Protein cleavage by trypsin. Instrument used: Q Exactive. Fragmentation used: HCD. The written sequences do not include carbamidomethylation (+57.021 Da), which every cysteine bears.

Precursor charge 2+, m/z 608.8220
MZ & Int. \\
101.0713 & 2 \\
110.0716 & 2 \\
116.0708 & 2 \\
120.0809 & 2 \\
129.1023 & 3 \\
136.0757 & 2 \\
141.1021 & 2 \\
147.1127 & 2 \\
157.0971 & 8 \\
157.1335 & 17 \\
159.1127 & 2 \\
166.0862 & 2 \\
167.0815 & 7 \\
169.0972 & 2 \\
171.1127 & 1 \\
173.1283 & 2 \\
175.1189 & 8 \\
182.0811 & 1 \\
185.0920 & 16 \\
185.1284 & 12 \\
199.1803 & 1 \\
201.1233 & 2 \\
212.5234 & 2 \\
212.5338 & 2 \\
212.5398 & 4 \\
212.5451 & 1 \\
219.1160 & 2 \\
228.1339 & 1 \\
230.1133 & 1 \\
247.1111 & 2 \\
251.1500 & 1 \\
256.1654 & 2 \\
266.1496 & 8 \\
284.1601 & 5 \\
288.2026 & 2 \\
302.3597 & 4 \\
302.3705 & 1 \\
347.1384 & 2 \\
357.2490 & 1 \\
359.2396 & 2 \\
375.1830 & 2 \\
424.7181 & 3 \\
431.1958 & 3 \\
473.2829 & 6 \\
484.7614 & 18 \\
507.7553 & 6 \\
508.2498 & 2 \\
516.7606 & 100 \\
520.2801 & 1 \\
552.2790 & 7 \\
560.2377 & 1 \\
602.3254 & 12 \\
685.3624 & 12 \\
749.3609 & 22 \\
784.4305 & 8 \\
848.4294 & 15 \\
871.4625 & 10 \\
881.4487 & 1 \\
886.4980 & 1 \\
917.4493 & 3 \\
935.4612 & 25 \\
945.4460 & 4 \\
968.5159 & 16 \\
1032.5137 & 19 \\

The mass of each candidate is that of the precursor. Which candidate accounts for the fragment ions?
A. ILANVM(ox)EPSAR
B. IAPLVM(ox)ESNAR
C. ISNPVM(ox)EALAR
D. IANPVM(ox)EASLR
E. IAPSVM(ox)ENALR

Candidate E: IAPSVM(ox)ENALR. Match counts for b and y ions: 2 for A, 6 for B, 4 for C, 6 for D and 14 for E.

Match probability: 0.99
Peak labels:
516.7606: y9^2+
935.4612: y8
749.3609: y6
1032.5137: y9
484.7614: y9-CH4SO^2+
157.1335: a2
968.5159: y9-CH4SO
185.0920: PS internal
848.4294: y7
185.1284: b2
602.3254: y5
685.3624: y6-CH4SO
871.4625: y8-CH4SO
157.0971: PS-CO internal
266.1496: PSV-H2O internal
175.1189: y1
784.4305: y7-CH4SO
552.2790: y10^2+
167.0815: PS-H2O internal
473.2829: y4
507.7553: y9-H2O^2+
284.1601: PSV internal
917.4493: y8-H2O
424.7181: y7^2+
431.1958: PSVM(ox) internal
219.1160: VM(ox)-CO internal
169.0972: AP internal
288.2026: y2
359.2396: y3
508.2498: y9-NH3^2+
141.1021: AP-CO internal
247.1111: VM(ox) internal
375.1830: y6^2+
560.2377: PSVM(ox)E internal
520.2801: y10-CH4SO^2+